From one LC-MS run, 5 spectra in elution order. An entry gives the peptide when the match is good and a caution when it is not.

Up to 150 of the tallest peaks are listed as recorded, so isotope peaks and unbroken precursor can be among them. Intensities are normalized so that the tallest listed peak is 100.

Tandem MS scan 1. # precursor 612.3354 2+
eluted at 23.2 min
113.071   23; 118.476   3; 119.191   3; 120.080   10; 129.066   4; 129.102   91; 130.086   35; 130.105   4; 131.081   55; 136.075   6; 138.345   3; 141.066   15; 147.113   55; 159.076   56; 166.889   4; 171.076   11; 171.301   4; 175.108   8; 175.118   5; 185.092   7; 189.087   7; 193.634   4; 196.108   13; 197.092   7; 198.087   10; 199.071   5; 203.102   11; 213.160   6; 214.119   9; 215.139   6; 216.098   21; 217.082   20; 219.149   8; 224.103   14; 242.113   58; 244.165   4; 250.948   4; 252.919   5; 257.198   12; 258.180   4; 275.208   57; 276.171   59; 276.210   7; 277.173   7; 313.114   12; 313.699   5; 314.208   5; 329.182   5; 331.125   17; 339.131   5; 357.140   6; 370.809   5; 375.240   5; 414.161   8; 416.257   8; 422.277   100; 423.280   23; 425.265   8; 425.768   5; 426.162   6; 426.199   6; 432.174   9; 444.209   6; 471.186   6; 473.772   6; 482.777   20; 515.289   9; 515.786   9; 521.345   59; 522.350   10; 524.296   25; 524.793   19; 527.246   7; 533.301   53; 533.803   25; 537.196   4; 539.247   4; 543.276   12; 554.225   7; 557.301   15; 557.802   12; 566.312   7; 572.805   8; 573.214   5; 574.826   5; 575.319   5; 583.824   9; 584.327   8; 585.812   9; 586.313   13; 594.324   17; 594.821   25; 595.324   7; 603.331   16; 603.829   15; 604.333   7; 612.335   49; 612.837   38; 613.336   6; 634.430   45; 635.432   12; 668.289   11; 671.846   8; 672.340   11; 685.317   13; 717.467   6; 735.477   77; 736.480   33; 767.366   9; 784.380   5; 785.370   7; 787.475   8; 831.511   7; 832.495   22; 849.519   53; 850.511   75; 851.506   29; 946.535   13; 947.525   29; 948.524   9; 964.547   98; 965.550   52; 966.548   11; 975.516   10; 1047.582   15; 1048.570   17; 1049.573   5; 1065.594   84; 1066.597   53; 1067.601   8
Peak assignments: 147.113 (y1 +K), 275.208 (y2 +K), 422.277 (y3 +F), 521.345 (y4 +V), 634.430 (y5 +L), 735.477 (y6 +T), 849.519 (y7 +N), 425.265 (y7^2+), 964.547 (y8 +N(deam)), 482.777 (y8^2+), 1065.594 (y9 +T), 533.301 (y9^2+), 583.824 (y10^2+ +T), 159.076 (b2 +GT), 129.102 (y1-H2O), 130.086 (y1-NH3), 257.198 (y2-H2O), 258.180 (y2-NH3), 717.467 (y6-H2O), 831.511 (y7-H2O), 832.495 (y7-NH3), 416.257 (y7-H2O^2+), 946.535 (y8-H2O), 947.525 (y8-NH3), 473.772 (y8-H2O^2+), 1047.582 (y9-H2O), 1048.570 (y9-NH3), 524.296 (y9-H2O^2+), 141.066 (b2-H2O), 242.113 (b3-H2O), 357.140 (b4-H2O), 471.186 (b5-H2O), 573.214 (b6-NH3), 685.317 (b7-H2O), 784.380 (b8-H2O), 785.370 (b8-NH3), 131.081 (a2), 603.331 (parent-H2O^2+), 612.335 (parent^2+), 175.108 (int(TT-CO)), 185.092 (int(TT-H2O)), 189.087 (int(TN(deam)-CO)), 198.087 (int(NT-H2O)), 199.071 (int(TN(deam)-H2O)), 203.102 (int(TT)), 213.160 (int(LV)), 215.139 (int(TL)), 216.098 (int(NT)), 217.082 (int(TN(deam))), 276.171 (int(FK)), 313.114 (int(TN(deam)N-H2O)), 314.208 (int(TLV)), 329.182 (int(NTL)), 331.125 (int(TN(deam)N)), 375.240 (int(VFK)), 432.174 (int(TTN(deam)N)), 444.209 (int(N(deam)NTL)), 120.080 (imm. F), 130.105 (y1-H2O M+1), 276.210 (y2 M+1), 277.173 (int(FK) M+1), 423.280 (y3 M+1), 425.768 (y7^2+ M+1), 522.350 (y4 M+1), 533.803 (y9^2+ M+1), 584.327 (y10^2+ M+1), 603.829 (parent-H2O^2+ M+1), 604.333 (parent-H2O^2+ M+2), 612.837 (parent^2+ M+1), 613.336 (parent^2+ M+2), 635.432 (y5 M+1), 736.480 (y6 M+1), 948.524 (y8-NH3 M+1), 965.550 (y8 M+1), 966.548 (y8 M+2), 1049.573 (y9-NH3 M+1), 1066.597 (y9 M+1), 1067.601 (y9 M+2)
Sequences that fit:
1. GTTN(deam)NTLVFKK, probability 98%
Theoretical neutral mass: 1222.6558 Da
Protein: Conserved repeat domain protein (Fjoh_2687, A5FGF2)
Position in protein: 570-580

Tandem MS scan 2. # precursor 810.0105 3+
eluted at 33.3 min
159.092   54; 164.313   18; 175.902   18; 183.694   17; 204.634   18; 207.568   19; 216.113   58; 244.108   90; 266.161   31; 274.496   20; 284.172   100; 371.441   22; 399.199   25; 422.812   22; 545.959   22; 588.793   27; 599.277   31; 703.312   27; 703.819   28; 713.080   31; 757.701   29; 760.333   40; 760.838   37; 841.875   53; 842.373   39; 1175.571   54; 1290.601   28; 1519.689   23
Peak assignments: 284.172 (y2 +HK), 399.199 (y3 +D), 599.277 (y5 +AE), 1175.571 (y10), 1290.601 (y11 +D), 703.312 (y12^2+ +N(deam)), 1519.689 (y14 +GG), 760.333 (y14^2+), 841.875 (y15^2+ +Y), 244.108 (b2 +GW), 266.161 (y2-H2O), 216.113 (a2), 159.092 (imm. W), 703.819 (y12^2+ M+1), 760.838 (y14^2+ M+1), 842.373 (y15^2+ M+1)
Sequences that fit:
1. GWDSNWYGGN(deam)DYGDKLAEDHK, probability 85%
Theoretical neutral mass: 2427.0040 Da
Protein: Small ribosomal subunit protein uS3 (rpsC, A5FMZ4)
Position in protein: 17-37

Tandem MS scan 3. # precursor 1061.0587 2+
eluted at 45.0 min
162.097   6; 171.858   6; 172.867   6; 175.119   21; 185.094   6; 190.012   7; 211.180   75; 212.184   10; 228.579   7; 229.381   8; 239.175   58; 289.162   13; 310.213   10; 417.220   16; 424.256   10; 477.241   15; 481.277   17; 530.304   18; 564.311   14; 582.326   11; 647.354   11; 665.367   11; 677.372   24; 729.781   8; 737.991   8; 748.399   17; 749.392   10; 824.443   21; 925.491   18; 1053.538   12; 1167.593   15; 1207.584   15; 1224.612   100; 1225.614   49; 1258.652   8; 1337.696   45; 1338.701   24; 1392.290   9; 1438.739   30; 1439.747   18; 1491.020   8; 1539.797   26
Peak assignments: 175.119 (y1 +R), 289.162 (y2 +N), 417.220 (y3 +Q), 530.304 (y4 +L), 677.372 (y5 +F), 824.443 (y6 +F), 925.491 (y7 +T), 1053.538 (y8 +Q), 1167.593 (y9 +N), 1224.612 (y10 +G), 1337.696 (y11 +L), 1438.739 (y12 +T), 1539.797 (y13 +T), 239.175 (b2 +(+26)-VI), 310.213 (b3 +A), 424.256 (b4 +N), 481.277 (b5 +G), 582.326 (b6 +T), 1207.584 (y10-NH3), 564.311 (b6-H2O), 665.367 (b7-H2O), 211.180 (a2), 212.184 (a2 M+1), 1225.614 (y10 M+1), 1338.701 (y11 M+1), 1439.747 (y12 M+1)
Sequences that fit:
1. (+26)-VIANGTTTLGNQTFFLQNR, probability 85%
Theoretical neutral mass: 2120.1015 Da

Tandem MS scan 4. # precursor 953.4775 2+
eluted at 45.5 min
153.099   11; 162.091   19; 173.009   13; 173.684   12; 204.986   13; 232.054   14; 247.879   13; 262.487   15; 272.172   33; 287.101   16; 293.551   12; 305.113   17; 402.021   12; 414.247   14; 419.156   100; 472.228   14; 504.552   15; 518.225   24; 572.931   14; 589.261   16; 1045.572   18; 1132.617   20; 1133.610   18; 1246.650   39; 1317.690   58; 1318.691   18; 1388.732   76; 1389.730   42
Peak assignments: 272.172 (y2 +PR), 414.247 (y4 +AA), 1045.572 (y10), 1132.617 (y11 +S), 1246.650 (y12 +N), 1317.690 (y13 +A), 1388.732 (y14 +A), 305.113 (b2 +(ac)-FD), 419.156 (b3 +N), 518.225 (b4 +V), 589.261 (b5 +A), 287.101 (b2-H2O), 162.091 (a1), 1318.691 (y13 M+1), 1389.730 (y14 M+1)
Sequences that fit:
1. (ac)-FDNVAANSTNGLFVAAPR, probability 85%
Theoretical neutral mass: 1904.9381 Da
Protein: Chitinase ChiA (chiA, A5FB63)
Position in protein: 315-332

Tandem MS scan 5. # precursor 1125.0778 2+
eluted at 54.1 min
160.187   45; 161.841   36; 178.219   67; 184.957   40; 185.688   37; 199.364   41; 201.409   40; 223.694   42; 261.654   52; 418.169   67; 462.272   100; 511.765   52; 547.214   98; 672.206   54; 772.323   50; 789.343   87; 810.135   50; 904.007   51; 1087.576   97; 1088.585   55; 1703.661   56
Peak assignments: 462.272 (y4), 1087.576 (y10), 418.169 (b3 +(+26)-NYN), 547.214 (b4 +E), 789.343 (b6 +LE), 772.323 (b6-NH3), 1088.585 (y10 M+1)
Sequences that fit:
1. (+26)-NYNELEIIFPQSAIEPAFK, probability 40%

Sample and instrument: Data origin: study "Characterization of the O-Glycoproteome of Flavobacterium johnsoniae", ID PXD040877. The sample was taken from Flavobacterium johnsoniae UW101. The sample: strain: UW101; extract: SDS-PAGE gel bands, trypsin digest. The protein sample was treated with trypsin for digestion. MS used: Orbitrap Fusion Lumos.